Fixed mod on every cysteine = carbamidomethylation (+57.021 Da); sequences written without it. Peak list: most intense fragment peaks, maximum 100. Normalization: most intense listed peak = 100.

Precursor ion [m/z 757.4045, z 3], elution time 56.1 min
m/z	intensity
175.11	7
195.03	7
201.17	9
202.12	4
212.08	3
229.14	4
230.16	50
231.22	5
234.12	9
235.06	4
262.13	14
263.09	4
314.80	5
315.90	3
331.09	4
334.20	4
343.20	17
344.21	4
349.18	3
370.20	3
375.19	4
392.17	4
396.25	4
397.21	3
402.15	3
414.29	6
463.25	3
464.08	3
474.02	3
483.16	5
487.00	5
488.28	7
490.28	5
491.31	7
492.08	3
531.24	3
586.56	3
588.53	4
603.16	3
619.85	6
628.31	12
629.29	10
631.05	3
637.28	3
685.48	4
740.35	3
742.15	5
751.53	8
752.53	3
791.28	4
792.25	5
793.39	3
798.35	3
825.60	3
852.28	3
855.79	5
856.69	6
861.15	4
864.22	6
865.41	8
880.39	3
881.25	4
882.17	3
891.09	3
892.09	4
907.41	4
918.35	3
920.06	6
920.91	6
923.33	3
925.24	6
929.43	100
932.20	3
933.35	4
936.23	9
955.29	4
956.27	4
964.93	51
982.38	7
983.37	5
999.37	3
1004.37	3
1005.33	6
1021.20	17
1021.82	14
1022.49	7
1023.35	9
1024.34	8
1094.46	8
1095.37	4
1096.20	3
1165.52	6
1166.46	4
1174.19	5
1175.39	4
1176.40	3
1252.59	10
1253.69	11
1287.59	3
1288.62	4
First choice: no confident match
Neutral mass: 2269.192 Da

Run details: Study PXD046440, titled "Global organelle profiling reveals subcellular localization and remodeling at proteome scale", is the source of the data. Species listed for the study: Homo sapiens and Human coronavirus OC43. Experimental condition: strain: HEK293; material: cells. The proteins were cleaved with trypsin. Recorded with HCD fragmentation (instrument: Orbitrap Fusion Lumos). Fragment tolerance: 0.5 m/z.